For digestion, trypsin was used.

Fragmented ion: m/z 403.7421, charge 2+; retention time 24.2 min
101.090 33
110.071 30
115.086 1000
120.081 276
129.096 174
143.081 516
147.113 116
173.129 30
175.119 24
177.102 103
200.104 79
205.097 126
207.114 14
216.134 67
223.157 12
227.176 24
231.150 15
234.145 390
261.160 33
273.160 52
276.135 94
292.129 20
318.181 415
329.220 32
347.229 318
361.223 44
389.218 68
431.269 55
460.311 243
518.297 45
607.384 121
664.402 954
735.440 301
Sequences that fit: {"AAGFLLSK": 0.99}
Modifications: none
Explained intensity: 91%
Residues the ladder does not order: none
Assigned peaks:
101.090 33 [none]
110.071 30 [none]
115.086 1000 [a2+]
120.081 276 [imm F]
129.096 174 [none]
143.081 516 [b2+]
147.113 116 [y1+]
173.129 30 [none]
175.119 24 [none]
177.102 103 [int(GF-CO)]
200.104 79 [b3+]
205.097 126 [int(GF)]
207.114 14 [none]
216.134 67 [y2-H2O+]
223.157 12 [none]
227.176 24 [int(LL)]
231.150 15 [none]
234.145 390 [y2+]
261.160 33 [int(FL)]
273.160 52 [none]
276.135 94 [int(AGF)]
292.129 20 [none]
318.181 415 [int(GFL)]
329.220 32 [y3-H2O+]
347.229 318 [y3+]
361.223 44 [none]
389.218 68 [int(AGFL)]
431.269 55 [none]
460.311 243 [y4+]
518.297 45 [none]
607.384 121 [y5+]
664.402 954 [y6+]
735.440 301 [y7+]